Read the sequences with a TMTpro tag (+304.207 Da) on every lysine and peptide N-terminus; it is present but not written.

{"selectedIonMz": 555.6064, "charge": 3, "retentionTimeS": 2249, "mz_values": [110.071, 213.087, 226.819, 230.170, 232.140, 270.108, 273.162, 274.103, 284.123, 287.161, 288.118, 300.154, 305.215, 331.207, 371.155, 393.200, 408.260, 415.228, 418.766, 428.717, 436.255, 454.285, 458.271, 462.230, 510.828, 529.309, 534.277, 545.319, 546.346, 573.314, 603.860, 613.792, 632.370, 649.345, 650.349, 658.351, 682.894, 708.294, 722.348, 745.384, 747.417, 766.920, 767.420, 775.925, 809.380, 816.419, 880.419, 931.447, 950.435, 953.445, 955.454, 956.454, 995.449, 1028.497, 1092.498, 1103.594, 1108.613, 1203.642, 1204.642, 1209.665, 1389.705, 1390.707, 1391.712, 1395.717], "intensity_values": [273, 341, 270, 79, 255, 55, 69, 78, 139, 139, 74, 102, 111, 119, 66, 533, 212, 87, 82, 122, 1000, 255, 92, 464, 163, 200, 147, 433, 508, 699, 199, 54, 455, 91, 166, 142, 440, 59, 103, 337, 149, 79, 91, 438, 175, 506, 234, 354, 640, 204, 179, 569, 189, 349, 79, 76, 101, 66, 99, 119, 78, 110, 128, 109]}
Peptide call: MHPDASEATM(+15.99)VR
Match confidence: secure, 99%
Other possibilities: none
Modified residues: oxidation on M10
Theoretical neutral mass: 1663.7983 Da
Error: -0.5 ppm
Matched intensity: 48%
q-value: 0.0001
Taxon: Bdellovibrio bacteriovorus
Observed mass: 1663.797 Da
Order not fixed by the main ion series: E7-R12
Ions assigned: 722.35 -> y6, 809.38 -> y7, 880.42 -> y8, 995.45 -> y9, 1092.50 -> y10, 436.26 -> b1, 573.31 -> b2, 287.16 -> b2²⁺, 393.20 -> b4²⁺, 428.72 -> b5²⁺, 458.27 -> y4-CH4SO, 529.31 -> y5-CH4SO, 658.35 -> y6-CH4SO, 745.38 -> y7-CH4SO, 816.42 -> y8-CH4SO, 931.45 -> y9-CH4SO, 1028.50 -> y10-CH4SO, 613.79 -> b9-H2O²⁺, 408.26 -> a1, 545.32 -> a2, 534.28 -> p-CH4SO³⁺, 270.11 -> internal-ASE-H2O, 274.10 -> internal-DAS, 284.12 -> internal-PDA, 288.12 -> internal-ASE, 371.16 -> internal-PDAS, 110.07 -> Imm-H, 305.22 -> tag ion

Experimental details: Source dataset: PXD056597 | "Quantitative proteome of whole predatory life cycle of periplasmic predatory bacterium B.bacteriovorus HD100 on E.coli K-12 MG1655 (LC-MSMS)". Species of origin: Bdellovibrio bacteriovorus HD100. Enzyme: trypsin. Instrument for these spectra: Orbitrap Fusion Lumos.